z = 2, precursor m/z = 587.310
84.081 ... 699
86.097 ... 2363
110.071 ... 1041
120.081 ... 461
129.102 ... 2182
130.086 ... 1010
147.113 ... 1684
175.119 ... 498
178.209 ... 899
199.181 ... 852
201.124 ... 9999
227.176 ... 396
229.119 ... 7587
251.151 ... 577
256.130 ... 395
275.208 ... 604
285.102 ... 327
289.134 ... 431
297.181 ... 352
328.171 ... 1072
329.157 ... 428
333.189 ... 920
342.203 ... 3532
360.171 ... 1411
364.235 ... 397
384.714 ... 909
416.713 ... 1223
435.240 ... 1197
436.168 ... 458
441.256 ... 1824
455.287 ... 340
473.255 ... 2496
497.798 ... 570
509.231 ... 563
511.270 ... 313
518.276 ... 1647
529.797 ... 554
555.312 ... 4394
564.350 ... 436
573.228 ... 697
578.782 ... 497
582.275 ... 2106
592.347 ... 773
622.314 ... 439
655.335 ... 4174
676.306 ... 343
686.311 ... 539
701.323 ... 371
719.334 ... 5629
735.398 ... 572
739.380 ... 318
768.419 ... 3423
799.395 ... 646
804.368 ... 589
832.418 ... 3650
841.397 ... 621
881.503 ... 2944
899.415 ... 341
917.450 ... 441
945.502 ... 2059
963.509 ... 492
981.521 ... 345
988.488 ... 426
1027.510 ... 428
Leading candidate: DILLHM[Oxidation]C[Carbamidomethyl]KK
Certainty: 99%
PTMs: oxidation on M6 and carbamidomethylation on C7
Formula: C50H88N14O14S2
Calculated mass: 1172.6046 Da
Matched intensity: 88%
Annotated peaks: 84.081: immonium K-NH3; 86.097: immonium L/I; 110.071: immonium H; 129.102: y1-H2O; 130.086: y1-NH3; 147.113: y1; 199.181: internal IL-CO; 201.124: a2; 227.176: internal IL; 229.119: b2; 251.151: internal LH; 275.208: y2; 285.102: internal HM[Oxidation]; 289.134: internal C[Carbamidomethyl]K; 328.171: y5-CH4SO 2+; 342.203: b3; 360.171: y5 2+; 364.235: internal LLH; 384.714: y6-CH4SO 2+; 416.713: y6 2+; 435.240: y3; 436.168: internal M[Oxidation]C[Carbamidomethyl]K; 441.256: y7-CH4SO 2+; 455.287: b4; 473.255: y7 2+; 497.798: y8-CH4SO 2+; 511.270: internal LLHM[Oxidation]; 518.276: y4-CH4SO; 529.797: y8 2+; 555.312: p-CH4SO 2+; 564.350: a5; 573.228: internal HM[Oxidation]C[Carbamidomethyl]K; 582.275: y4; 592.347: b5; 655.335: y5-CH4SO; 719.334: y5; 739.380: b6; 768.419: y6-CH4SO; 832.418: y6; 881.503: y7-CH4SO; 899.415: b7; 945.502: y7; 963.509: b8-CH4SO; 1027.510: b8

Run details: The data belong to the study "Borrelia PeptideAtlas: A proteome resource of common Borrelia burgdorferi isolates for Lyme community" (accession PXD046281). The biological material was derived from Borreliella burgdorferi. Recorded for this sample: run type: fraction series; strain: B31-5A4; extract: total proteome, high pH reversed-phase fractionation; fraction: fraction 13.